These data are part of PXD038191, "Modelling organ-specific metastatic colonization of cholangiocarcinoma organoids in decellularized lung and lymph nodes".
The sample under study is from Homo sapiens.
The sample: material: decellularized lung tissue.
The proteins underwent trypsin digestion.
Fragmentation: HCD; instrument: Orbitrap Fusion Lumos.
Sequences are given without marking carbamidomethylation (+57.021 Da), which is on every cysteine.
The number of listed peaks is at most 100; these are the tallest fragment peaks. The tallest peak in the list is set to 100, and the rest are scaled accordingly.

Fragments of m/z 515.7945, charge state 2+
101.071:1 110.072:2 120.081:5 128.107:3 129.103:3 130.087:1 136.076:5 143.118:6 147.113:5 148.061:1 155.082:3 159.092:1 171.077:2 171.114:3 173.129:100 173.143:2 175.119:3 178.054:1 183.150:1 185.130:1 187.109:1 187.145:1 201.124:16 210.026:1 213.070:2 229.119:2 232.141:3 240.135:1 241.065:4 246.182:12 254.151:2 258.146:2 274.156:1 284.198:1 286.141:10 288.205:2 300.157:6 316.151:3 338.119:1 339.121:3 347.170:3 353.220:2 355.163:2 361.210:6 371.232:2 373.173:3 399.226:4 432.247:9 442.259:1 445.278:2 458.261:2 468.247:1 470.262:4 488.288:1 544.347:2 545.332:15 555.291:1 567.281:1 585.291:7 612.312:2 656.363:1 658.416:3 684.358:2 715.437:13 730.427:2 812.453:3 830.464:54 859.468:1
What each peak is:
| m/z | ion |
|---|---|
| 147.113 | y1 |
| 246.182 | y2 |
| 361.210 | y3 |
| 432.247 | y4 |
| 545.332 | y5 |
| 658.416 | y6 |
| 715.437 | y7 |
| 830.464 | y8 |
| 201.124 | b2 |
| 316.151 | b3 |
| 373.173 | b4 |
| 129.103 | y1-H2O |
| 130.087 | y1-NH3 |
| 812.453 | y8-H2O |
| 355.163 | b4-H2O |
| 468.247 | b5-H2O |
| 173.129 | a2 |
| 143.118 | GI-CO internal |
| 171.114 | GI internal |
| 185.130 | LA internal |
| 229.119 | ID internal |
| 284.198 | GIL internal |
| 286.141 | IDG internal |
| 300.157 | LAD internal |
| 399.226 | IDGI internal |
Best match: SIDGILADVK
Match confidence: near certain
Bond coverage: 8 of 9; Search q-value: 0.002; Protein match: Laminin subunit gamma-2 (LAMC2, Q13753); Protein positions: 1162-1171; Observed mass: 1029.574 Da; Peptide ends: one end was not made by the enzyme